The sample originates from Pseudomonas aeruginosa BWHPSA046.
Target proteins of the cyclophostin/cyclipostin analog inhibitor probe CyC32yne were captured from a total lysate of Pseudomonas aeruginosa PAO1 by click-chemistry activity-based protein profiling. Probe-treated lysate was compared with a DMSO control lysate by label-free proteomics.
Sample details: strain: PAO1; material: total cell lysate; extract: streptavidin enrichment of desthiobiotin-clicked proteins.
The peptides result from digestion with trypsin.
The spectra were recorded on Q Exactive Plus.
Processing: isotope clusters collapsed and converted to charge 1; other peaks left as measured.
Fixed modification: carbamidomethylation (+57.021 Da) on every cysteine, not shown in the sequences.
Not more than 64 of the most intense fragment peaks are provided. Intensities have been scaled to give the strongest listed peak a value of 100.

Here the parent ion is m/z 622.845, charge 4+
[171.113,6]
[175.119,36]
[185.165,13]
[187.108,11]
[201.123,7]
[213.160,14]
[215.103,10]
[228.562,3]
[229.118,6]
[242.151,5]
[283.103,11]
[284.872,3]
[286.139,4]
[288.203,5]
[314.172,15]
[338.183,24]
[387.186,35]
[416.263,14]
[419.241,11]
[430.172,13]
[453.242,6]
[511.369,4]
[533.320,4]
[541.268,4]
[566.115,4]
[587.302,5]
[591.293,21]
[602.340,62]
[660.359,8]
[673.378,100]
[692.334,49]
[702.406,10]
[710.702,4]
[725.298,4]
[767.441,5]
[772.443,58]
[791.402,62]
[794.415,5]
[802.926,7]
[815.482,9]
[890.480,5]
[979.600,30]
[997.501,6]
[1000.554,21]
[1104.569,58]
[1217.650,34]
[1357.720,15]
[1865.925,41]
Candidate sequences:
  LQVEHPVTEAITGLDLVAWQIR (prob. 90%)
Mods: none
Calculated monoisotopic mass: 2487.3486 Da
Backbone bonds with an ion: 10 of 21
Order not fixed by the main ion series: L1-Q2, V3-A10, T12-L14, D15-L16
Peak identities:
y1	175.119
y2	288.203
y3	416.263
y4	602.340
y5	673.378
y6	772.443
y8	1000.554
b2	242.151
b10	1104.569
b11	1217.650
b13-H2O	1357.720
internal GL	171.113
internal LV-CO	185.165
internal VT	201.123
internal LV	213.160
internal VE	229.118
internal GLD	286.139
internal EAI	314.172
internal TGLD	387.186